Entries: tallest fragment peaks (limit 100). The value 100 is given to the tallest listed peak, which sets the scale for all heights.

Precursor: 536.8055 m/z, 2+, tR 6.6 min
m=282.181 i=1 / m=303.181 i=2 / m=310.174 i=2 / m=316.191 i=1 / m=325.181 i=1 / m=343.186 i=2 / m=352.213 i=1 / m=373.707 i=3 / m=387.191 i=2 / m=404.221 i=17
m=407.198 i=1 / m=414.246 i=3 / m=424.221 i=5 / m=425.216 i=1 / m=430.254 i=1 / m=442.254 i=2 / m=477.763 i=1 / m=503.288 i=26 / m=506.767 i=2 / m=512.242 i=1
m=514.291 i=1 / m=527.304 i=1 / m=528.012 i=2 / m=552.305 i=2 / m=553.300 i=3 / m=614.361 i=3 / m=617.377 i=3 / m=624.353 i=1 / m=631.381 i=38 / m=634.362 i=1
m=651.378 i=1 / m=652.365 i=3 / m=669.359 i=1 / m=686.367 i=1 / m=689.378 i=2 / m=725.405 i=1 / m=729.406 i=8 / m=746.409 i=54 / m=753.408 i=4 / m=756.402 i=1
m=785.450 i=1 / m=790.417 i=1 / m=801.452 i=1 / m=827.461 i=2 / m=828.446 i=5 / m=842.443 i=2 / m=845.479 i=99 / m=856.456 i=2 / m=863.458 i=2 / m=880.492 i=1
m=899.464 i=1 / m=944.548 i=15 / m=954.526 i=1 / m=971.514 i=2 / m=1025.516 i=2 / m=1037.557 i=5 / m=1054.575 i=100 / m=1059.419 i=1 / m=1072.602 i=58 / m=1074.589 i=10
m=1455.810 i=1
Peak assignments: b3-NH3+ at 310.174 | y5++ at 316.191 | y6++ at 373.707 | y3-NH3+ at 387.191 | y3+ at 404.221 | y4+ at 503.288 | b5-H2O+ at 552.305 | y5-NH3+ at 614.361 | y5+ at 631.381 | b6-H2O+ at 651.378 | b6-NH3+ at 652.365 | y6+ at 746.409 | b7-NH3+ at 753.408 | y7-H2O+ at 827.461 | y7-NH3+ at 828.446 | y7+ at 845.479 | y8+ at 944.548 | precursor+ at 1072.602
Likeliest peptide: QVVDKVTQR (confidence 99%)
Elemental formula: C45H81N15O15
Monoisotopic mass: 1071.6037 Da
Backbone bonds with an ion: 6 of 8
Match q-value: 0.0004
Protein: Sp110 nuclear body protein (SP110, Q9HB58)
Residues: 390-398
Measured neutral mass: 1071.596 Da
Residues the ladder does not order: T7-R9

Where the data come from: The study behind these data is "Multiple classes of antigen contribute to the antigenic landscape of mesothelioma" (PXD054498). Organism: Homo sapiens. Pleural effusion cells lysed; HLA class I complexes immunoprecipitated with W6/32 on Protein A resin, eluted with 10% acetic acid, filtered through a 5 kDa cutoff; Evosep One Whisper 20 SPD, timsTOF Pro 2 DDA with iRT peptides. Sample details: material: pleural effusion cells; clinical group: epithelioid malignant pleural mesothelioma; extract: HLA class I peptides (W6/32 immunoprecipitation). The peptides were measured without protease digestion. The spectra were recorded on Bruker Daltonics timsTOF series.